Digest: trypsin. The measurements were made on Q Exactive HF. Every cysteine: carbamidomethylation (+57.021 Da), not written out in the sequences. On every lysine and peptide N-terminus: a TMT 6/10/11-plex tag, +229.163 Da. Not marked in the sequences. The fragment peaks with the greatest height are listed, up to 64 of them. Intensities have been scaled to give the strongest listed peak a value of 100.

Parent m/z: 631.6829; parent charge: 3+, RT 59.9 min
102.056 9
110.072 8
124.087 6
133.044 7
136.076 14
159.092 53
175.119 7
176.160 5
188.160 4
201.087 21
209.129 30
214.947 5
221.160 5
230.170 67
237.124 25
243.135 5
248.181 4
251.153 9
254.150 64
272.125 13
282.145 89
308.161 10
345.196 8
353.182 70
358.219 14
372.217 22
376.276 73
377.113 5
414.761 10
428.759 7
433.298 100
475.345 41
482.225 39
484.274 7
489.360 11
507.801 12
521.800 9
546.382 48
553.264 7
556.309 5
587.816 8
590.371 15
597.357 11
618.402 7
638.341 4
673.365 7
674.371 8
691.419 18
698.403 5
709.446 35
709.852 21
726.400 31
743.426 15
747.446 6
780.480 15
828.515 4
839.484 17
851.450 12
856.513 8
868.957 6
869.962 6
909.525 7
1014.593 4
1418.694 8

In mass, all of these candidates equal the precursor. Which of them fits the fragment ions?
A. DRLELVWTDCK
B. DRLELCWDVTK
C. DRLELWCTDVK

Choose C, DRLELWCTDVK. Matched b and y ions by option: 7 for A, 8 for B and 14 for C.

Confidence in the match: 99%
What each peak is: y1 (376.276); intact tag (230.170); Imm-W (159.092); y2 (475.345); b4-NH3 (726.400); b4²⁺ (372.217); b9²⁺ (709.852); y4 (691.419); b5-NH3 (839.484); b4 (743.426); y3 (590.371); y5 (851.450); b3-NH3 (597.357); Imm-E (102.056); b2²⁺ (251.153); b6²⁺ (521.800); b1 (345.196); b9 (1418.694); b5 (856.513); b5²⁺ (428.759); b2-NH3 (484.274); Imm-C(cam) (133.044); internal CTD (377.113); a5 (828.515)